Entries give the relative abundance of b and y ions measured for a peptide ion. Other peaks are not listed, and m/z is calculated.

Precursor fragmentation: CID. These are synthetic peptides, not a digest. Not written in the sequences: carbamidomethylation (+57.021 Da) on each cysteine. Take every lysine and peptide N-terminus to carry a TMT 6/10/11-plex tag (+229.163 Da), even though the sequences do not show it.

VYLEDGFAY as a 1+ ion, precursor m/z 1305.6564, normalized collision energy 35
492.302	190	b2
605.386	250	b3
734.429	390	b4
849.456	599	b5
906.477	470	b6
977.425	30	y8
1053.545	999	b7
1124.583	939	b8

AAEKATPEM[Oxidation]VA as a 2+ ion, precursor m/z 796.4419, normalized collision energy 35
301.207	50	b1
336.159	20	y3
372.244	40	b2
465.201	100	y4
501.287	200	b3
515.818	450	b6^2+
546.302	10	y8^2+
562.254	250	y5
564.345	20	b7^2+
628.866	759	b8^2+
646.342	10	y10^2+
663.302	60	y6
702.384	999	b9^2+
734.339	30	y7
751.918	979	b10^2+
858.545	120	b4
929.582	230	b5
1030.630	809	b6
1091.597	110	y8
1220.639	30	y9
1256.725	60	b8
1291.677	50	y10

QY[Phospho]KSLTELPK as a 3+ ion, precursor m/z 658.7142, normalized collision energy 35
358.229	30	b1
376.276	160	y1
465.297	20	y6^2+
473.328	839	y2
479.762	30	b3^2+
523.278	40	b4^2+
579.820	170	b5^2+
586.413	200	y3
601.258	30	b2
630.344	70	b6^2+
687.442	10	y8^2+
694.865	539	b7^2+
715.455	100	y4
751.407	999	b8^2+
799.933	20	b9^2+
808.957	80	y9^2+
816.503	140	y5
929.587	40	y6
1016.619	20	y7
1158.632	30	b5
1501.807	20	b8

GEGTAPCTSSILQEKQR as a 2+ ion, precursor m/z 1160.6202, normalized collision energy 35
416.234	110	b2
473.256	90	b3
574.303	290	b4
615.872	20	y8^2+
645.341	470	b5
659.388	50	y9^2+
660.435	200	y3
709.912	20	y10^2+
742.393	20	b6
789.478	130	y4
789.927	50	y11^2+
838.454	230	y12^2+
873.972	160	y13^2+
902.424	60	b7
917.537	160	y5
924.496	30	y14^2+
953.007	360	y15^2+
1003.472	100	b8
1009.535	70	b15^2+
1017.528	100	y16^2+
1030.621	230	y6
1073.564	250	b16^2+
1090.504	80	b9
1143.705	320	y7
1177.536	70	b10
1230.737	160	y8
1290.620	110	b11
1317.769	160	y9
1403.704	140	b12
1418.816	110	y10
1531.762	100	b13
1578.847	40	y11
1660.805	110	b14
1675.900	999	y12
1746.937	130	y13
1847.985	30	y14
1905.006	150	y15

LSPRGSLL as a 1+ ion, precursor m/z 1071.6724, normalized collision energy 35
343.254	190	b1
430.286	579	b2
527.339	30	b3
545.341	70	y5
642.393	779	y6
683.440	799	b4
729.425	250	y7
740.462	130	b5
827.494	240	b6
940.578	999	b7

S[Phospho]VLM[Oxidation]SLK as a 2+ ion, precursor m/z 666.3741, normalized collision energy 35
376.276	699	y1
397.169	180	b1
418.759	20	y5^2+
468.293	40	y6^2+
489.360	320	y2
496.237	40	b2
576.392	410	y3
609.321	999	b3
723.427	210	y4
756.356	120	b4
836.511	180	y5
843.388	110	b5
935.580	260	y6
956.473	140	b6

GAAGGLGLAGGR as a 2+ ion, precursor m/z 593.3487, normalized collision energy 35
175.119	123	y1
232.140	27	y2
287.192	287	b1
289.162	41	y3
358.229	438	b2
360.199	150	y4
379.219	27	y9^2+
414.738	41	y10^2+
429.266	370	b3
450.257	82	y11^2+
473.283	205	y5
486.287	246	b4
530.305	342	y6
543.309	506	b5
643.389	178	y7
656.393	479	b6
700.410	246	y8
713.414	999	b7
757.432	575	y9
826.498	739	b8
828.469	575	y10
897.536	506	b9
899.506	301	y11
954.557	178	b10
1011.578	274	b11

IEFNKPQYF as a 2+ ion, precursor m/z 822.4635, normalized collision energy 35
343.254	150	b1
472.297	280	b2
545.837	529	b5^2+
554.261	150	y4
594.363	50	b6^2+
619.365	130	b3
651.340	10	y8^2+
658.392	959	b7^2+
733.408	170	b4
739.924	999	b8^2+
911.519	160	y5
1025.562	160	y6
1090.666	450	b5
1172.630	290	y7
1301.673	310	y8
1315.777	10	b7

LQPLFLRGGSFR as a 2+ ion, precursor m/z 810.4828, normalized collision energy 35
343.254	562	b1
470.262	62	y8^2+
471.313	999	b2
523.262	437	y5
549.355	125	b7^2+
575.330	125	y10^2+
639.359	187	y11^2+
649.893	125	b10^2+
679.363	125	y6
681.450	250	b4
723.427	437	b11^2+
792.448	562	y7
828.518	250	b5
939.516	62	y8
941.602	187	b6
1097.703	250	b7
1149.653	562	y10
1277.711	187	y11
1445.847	375	b11

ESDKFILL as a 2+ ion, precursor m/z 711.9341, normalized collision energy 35
359.213	10	b1
446.245	30	b2
459.768	60	b4^2+
505.338	10	y4
533.303	390	b5^2+
561.272	350	b3
589.845	999	b6^2+
646.387	979	b7^2+
862.596	280	y5
977.623	40	y6
1064.655	20	y7
1065.598	20	b5
1178.682	10	b6

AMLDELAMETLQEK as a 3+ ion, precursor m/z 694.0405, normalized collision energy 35
317.192	44	y3^2+
373.734	22	y4^2+
376.276	999	y1
424.258	67	y5^2+
488.779	111	y6^2+
505.318	821	y2
545.332	89	b3
554.299	44	y7^2+
589.818	44	y8^2+
633.377	888	y3
646.360	44	y9^2+
660.359	133	b4
746.461	111	y4
768.395	22	y11^2+
789.401	67	b5
847.509	178	y5
902.485	89	b6
973.523	289	b7
976.551	89	y6
1104.563	67	b8
1233.606	111	b9
1334.653	44	b10
1447.737	44	b11

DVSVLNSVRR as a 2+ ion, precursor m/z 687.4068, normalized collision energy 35
331.220	10	y2
345.197	180	b1
430.288	10	y3
444.266	50	b2
515.312	999	y9^2+
517.320	30	y4
531.298	40	b3
600.351	260	b9^2+
630.366	70	b4
631.363	60	y5
743.450	60	b5
744.448	40	y6
843.516	20	y7
857.493	60	b6
930.548	30	y8
944.525	30	b7
1029.616	160	y9
1043.593	50	b8
1199.695	599	b9

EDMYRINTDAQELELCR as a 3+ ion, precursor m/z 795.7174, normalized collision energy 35
335.150	10	y2
359.213	30	b1
448.234	120	y3
462.726	60	b5^2+
474.240	220	b2
519.268	10	b6^2+
576.289	30	b7^2+
577.276	50	y4
605.280	70	b3
617.790	10	y10^2+
626.813	20	b8^2+
684.327	999	b9^2+
690.360	160	y5
719.845	40	b10^2+
731.354	30	y12^2+
768.344	110	b4
783.875	80	b11^2+
819.403	60	y6
848.396	330	b12^2+
890.936	50	y14^2+
904.938	150	b13^2+
947.461	90	y7
956.456	470	y15^2+
969.459	400	b14^2+
1013.970	80	y16^2+
1018.499	529	y8
1026.001	50	b15^2+
1106.017	70	b16^2+
1133.526	50	y9
1234.573	30	y10
1348.616	30	y11
1367.646	10	b9
1461.700	20	y12

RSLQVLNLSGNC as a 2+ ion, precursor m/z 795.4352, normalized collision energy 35
293.091	20	y2
350.113	10	y3
437.145	20	y4
463.803	20	b6^2+
520.824	100	b7^2+
550.229	40	y5
577.366	60	b8^2+
586.387	30	b3
620.882	80	b9^2+
649.393	60	b10^2+
664.272	60	y6
706.415	340	b11^2+
714.446	110	b4
777.356	999	y7
813.514	90	b5
876.424	10	y8
926.598	80	b6
1040.641	80	b7
1153.725	60	b8
1240.757	30	b9
1297.779	20	b10
1411.822	10	b11